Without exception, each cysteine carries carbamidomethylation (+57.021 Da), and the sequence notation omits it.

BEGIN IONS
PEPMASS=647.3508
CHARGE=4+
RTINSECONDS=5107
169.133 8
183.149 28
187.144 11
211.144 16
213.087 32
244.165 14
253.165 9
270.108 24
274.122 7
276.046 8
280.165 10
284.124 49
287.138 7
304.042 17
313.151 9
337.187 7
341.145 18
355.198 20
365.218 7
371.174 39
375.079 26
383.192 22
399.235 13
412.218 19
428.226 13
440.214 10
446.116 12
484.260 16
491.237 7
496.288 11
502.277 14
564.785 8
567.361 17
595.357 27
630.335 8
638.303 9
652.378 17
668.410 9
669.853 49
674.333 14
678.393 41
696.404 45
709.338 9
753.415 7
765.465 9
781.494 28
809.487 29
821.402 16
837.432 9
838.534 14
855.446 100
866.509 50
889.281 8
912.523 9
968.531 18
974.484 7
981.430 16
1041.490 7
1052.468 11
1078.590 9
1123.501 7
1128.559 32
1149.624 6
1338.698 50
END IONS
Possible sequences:
1. LREPVTLGPDAVPICLPQQHFAK [very strong]
PTMs: only the fixed ones; Theoretical neutral mass: 2585.3788 Da; Precursor error: -1.8 ppm; Intensity explained: 73%; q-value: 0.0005; Protein: Coagulation factor VIIi (f7i, A0ABM3D8P3); Location: 282-304; Precursor neutral mass: 2585.374 Da
Peak identities: y3 (365.218), y4 (502.277), y5 (630.335), y7 (855.446), y7++ (428.226), y8 (968.531), y9 (1128.559), y9++ (564.785), y11 (1338.698), y11++ (669.853), b3 (399.235), b4 (496.288), b5 (595.357), b6 (696.404), b7 (809.487), b8 (866.509), b10 (1078.590), b11 (1149.624), b2-NH3 (253.165), b6-H2O (678.393), a5 (567.361), a6 (668.410), a7 (781.494), internal PI-CO (183.149), internal PI (211.144), internal PD (213.087), internal GPD (270.108), internal IC (274.122), internal PDA (284.124), internal GPDA (341.145), internal PIC (371.174), internal LGPD (383.192), internal PICL (484.260), internal PQQH (491.237), internal PQQHF (638.303), internal PQQHFA (709.338)

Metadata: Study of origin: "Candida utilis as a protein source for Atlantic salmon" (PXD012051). This one is from Salmo salar. Conditions of this sample: material: blood plasma. The protease used was trypsin. Recorded on Q Exactive.